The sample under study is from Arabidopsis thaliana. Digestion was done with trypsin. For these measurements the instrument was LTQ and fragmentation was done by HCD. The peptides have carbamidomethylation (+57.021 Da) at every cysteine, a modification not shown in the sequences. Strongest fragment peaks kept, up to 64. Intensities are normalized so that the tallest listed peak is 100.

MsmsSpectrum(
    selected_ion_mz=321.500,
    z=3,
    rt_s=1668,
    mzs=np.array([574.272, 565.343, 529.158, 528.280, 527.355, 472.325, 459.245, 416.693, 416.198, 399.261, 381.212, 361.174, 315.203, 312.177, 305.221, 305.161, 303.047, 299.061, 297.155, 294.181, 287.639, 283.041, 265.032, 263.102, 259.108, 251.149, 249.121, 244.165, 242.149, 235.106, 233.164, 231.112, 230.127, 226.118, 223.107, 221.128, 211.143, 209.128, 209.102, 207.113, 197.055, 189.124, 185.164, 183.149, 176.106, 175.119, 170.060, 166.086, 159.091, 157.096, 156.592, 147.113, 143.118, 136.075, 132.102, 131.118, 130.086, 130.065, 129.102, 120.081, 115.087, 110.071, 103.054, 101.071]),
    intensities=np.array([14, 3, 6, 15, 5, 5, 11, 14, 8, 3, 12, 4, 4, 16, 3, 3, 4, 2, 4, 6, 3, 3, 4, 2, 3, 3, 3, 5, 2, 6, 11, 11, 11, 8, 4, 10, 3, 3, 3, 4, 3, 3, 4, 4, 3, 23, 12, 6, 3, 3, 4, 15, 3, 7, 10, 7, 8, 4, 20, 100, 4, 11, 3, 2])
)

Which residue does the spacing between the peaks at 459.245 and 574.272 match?
The peaks are 115.027 apart, matching aspartate (D) with residue mass 115.027.

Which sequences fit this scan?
{"LQFDFHR": "almost certain"}

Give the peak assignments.
101.07 [immonium Q]; 110.07 [immonium H]; 120.08 [immonium F]; 156.59 [y2^2]; 175.12 [y1]; 230.13 [y3^2]; 235.11 [internal FD-28]; 242.15 [b2]; 263.10 [internal FD]; 287.64 [y4^2]; 312.18 [y2]; 361.17 [y5^2]; 416.20 [y6-18^2]; 416.69 [y6-17^2]; 459.25 [y3]; 574.27 [y4]

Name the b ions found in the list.
b2.